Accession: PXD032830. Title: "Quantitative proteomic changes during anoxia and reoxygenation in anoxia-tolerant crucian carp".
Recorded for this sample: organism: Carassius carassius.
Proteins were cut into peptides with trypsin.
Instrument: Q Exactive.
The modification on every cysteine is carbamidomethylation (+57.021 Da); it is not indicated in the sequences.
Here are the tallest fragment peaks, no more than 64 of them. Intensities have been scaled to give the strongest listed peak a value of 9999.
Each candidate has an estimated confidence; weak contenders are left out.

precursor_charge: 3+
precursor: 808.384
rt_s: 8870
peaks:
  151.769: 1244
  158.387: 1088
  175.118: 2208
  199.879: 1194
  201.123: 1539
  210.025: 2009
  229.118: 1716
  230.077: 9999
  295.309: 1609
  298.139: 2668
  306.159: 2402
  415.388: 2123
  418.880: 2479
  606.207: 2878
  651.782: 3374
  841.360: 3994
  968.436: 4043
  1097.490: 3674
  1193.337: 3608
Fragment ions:
y1 175.118
int. DL-CO 201.123
int. DL 229.118
b2 230.077
y2 306.159
y7 968.436
y8 1097.490
Interpretation: DNIEEDLQKLQEKFEEEMR [very likely, 90%]
Monoisotopic mass: 2422.1322 Da | Explained intensity: 48% | Cleavages seen: 5 of 18 | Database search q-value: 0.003 | Precursor neutral mass: 2422.130 Da